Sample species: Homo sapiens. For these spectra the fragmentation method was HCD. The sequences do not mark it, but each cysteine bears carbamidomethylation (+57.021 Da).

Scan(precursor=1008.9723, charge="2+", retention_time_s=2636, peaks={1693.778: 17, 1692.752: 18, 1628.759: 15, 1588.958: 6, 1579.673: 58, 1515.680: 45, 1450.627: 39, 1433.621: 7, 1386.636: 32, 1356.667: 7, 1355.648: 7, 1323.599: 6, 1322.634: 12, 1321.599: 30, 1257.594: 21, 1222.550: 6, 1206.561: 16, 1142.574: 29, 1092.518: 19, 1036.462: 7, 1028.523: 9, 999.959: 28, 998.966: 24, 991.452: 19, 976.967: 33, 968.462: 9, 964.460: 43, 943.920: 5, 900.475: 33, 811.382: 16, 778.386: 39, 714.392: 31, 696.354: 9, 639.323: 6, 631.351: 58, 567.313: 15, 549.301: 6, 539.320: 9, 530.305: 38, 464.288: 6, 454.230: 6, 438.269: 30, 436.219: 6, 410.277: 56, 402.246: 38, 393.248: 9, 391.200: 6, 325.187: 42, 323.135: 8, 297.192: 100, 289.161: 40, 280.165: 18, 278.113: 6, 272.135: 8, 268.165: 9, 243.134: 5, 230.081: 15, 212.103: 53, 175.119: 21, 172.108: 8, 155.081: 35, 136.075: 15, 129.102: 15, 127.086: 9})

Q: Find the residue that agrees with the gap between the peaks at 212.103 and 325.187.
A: A gap of 113.084 fits leucine or isoleucine (L/I), residue mass 113.084.

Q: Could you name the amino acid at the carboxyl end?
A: R, arginine.

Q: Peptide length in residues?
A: The peptide is 17 residues long.

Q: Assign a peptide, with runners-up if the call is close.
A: {"GPGLLEEDNQWM[+15.9949]TQINR": 0.99}

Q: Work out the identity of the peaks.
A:
a2: 127.086
b2: 155.081
y1: 175.119
b3: 212.103
LE internal: 243.134
PGL internal: 268.165
y2-NH3: 272.135
y2: 289.161
a4: 297.192
b4: 325.187
y3: 402.246
a5: 410.277
b5: 438.269
y4: 530.305
a6: 539.320
b6-H2O: 549.301
b6: 567.313
y5: 631.351
b7: 696.354
y6-CH4SO: 714.392
y6: 778.386
b8: 811.382
y7: 964.460
prec-H2O^2+: 999.959
y8-CH4SO: 1028.523
b10-NH3: 1036.462
y8: 1092.518
y9-CH4SO: 1142.574
y9: 1206.561
b11-NH3: 1222.550
y10-CH4SO: 1257.594
y10: 1321.599
y11-CH4SO: 1386.636
y11-NH3: 1433.621
y11: 1450.627
y12-CH4SO: 1515.680
y12: 1579.673
y13-CH4SO: 1628.759
y13: 1692.752

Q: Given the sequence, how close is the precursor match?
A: Compared with the calculated m/z (1008.9758), the error amounts to -3.5 ppm.